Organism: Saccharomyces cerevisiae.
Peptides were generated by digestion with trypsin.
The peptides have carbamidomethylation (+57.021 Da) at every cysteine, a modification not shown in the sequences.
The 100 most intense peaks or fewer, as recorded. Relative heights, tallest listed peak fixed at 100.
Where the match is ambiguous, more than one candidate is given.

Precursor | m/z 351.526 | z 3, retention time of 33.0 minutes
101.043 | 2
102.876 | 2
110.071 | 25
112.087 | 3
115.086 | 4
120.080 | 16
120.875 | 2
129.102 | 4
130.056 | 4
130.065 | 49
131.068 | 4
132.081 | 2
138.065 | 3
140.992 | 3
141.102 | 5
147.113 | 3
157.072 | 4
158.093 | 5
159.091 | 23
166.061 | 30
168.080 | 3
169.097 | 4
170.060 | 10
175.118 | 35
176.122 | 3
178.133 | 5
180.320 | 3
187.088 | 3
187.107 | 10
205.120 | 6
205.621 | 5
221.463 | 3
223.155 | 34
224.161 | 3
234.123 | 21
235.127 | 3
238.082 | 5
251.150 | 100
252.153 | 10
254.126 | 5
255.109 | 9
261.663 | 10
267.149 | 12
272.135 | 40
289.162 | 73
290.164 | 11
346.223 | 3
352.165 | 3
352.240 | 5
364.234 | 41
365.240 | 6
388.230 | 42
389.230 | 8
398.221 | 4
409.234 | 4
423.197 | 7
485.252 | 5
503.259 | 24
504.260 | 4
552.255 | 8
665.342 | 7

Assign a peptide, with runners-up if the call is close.
IHLWDVNR (99%)

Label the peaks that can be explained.
110.07 [immonium H], 112.09 [immonium R-NH3], 158.09 [y1-NH3], 159.09 [immonium W], 175.12 [y1], 176.12 [y1 iso1], 223.16 [a2], 251.15 [b2], 252.15 [b2 iso1], 272.14 [y2-NH3], 289.16 [y2], 290.16 [y2 iso1], 346.22 [b3-H2O], 364.23 [b3], 365.24 [b3 iso1], 388.23 [y3], 389.23 [y3 iso1], 485.25 [y4-H2O], 503.26 [y4], 504.26 [y4 iso1], 552.26 [internal HLWD], 665.34 [b5]

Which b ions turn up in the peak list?
b2, b3 and b5.

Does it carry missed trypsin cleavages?
Count: 0.